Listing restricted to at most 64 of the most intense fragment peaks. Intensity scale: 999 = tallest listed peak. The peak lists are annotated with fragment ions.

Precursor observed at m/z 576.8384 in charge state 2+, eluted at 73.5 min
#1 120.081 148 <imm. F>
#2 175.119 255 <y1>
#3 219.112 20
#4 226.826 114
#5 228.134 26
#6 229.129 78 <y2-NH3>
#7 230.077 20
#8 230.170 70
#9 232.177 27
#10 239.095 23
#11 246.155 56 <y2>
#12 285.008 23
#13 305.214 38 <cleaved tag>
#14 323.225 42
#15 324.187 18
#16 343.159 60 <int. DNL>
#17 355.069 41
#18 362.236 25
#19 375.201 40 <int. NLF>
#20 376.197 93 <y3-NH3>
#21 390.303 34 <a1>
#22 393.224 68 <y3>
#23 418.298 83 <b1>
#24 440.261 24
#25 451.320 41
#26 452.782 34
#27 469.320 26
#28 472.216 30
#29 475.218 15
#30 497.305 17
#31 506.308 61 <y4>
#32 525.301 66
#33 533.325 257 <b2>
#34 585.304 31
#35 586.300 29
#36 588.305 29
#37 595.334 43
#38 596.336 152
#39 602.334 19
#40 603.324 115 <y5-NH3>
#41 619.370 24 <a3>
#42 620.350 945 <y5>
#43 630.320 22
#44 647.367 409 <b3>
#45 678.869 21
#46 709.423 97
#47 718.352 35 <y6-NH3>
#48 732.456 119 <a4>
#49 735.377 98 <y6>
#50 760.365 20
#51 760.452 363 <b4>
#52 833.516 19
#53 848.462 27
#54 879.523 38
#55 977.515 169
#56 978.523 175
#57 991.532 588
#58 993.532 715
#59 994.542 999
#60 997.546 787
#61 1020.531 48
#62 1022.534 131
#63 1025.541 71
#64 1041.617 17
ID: [TMTpro]-LDNLFAR, very high
Modifications: a TMTpro tag on the N-terminus; Elemental formula: C46[13C]7H86N12[15N]2O14; Calculated mass: 1151.6623 Da; Cleavages seen: 6 of 6; Order not fixed by the main ion series: none

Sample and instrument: The protease here was trypsin. Spectra were acquired on Orbitrap Fusion Lumos.